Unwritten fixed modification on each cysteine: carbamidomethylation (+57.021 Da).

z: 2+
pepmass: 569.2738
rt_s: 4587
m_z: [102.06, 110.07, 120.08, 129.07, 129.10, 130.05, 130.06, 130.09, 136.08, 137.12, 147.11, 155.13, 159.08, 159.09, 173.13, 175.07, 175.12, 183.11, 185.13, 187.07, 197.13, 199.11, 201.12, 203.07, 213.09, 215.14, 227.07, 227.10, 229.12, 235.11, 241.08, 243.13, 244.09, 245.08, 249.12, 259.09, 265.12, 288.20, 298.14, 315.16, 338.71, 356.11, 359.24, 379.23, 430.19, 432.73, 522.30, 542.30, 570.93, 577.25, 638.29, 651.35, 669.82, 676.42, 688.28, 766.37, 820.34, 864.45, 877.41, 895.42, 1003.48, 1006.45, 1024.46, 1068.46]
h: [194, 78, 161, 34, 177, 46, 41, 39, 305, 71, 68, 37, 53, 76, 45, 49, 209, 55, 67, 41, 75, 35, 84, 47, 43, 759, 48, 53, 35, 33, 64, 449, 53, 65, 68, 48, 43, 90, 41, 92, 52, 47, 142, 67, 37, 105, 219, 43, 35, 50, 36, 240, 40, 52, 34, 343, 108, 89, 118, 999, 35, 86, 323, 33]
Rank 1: LEQ[Deamidated]DEYALR, probability 0.99
Molecular formula: C49H76N12O19 | Theoretical neutral mass: 1136.5350 Da | Matched intensity: 64% | Bond coverage: 8 of 8 | Protein match: Trifunctional enzyme subunit beta, mitochondrial (HADHB, P55084) | Precursor neutral mass: 1136.533 Da | Order taken from the database: none
What each peak is: y7 = 895.42; a2 = 215.14; b2 = 243.13; y6 = 766.37; y8 = 1024.46; Y immonium = 136.08; y5 = 651.35; y4 = 522.30; y1 = 175.12; E immonium = 102.06; y3 = 359.24; y7-H2O = 877.41; y2 = 288.20; y8-H2O = 1006.45; AL internal = 185.13; Q[Deamidated]D internal = 245.08; EQ[Deamidated]-H2O internal = 241.08; EQ[Deamidated] internal = 259.09; YA internal = 235.11

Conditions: The sample was prepared from Homo sapiens. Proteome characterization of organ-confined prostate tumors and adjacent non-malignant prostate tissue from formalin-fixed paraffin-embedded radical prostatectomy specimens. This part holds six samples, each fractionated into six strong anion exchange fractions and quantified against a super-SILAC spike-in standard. Conditions of this sample: material: prostate tissue, FFPE radical prostatectomy; extract: whole cell protein extract, FASP digest; method: super-SILAC spike-in, SAX fractionation, Q Exactive. Proteins were digested with trypsin. Fragment ions were generated by HCD.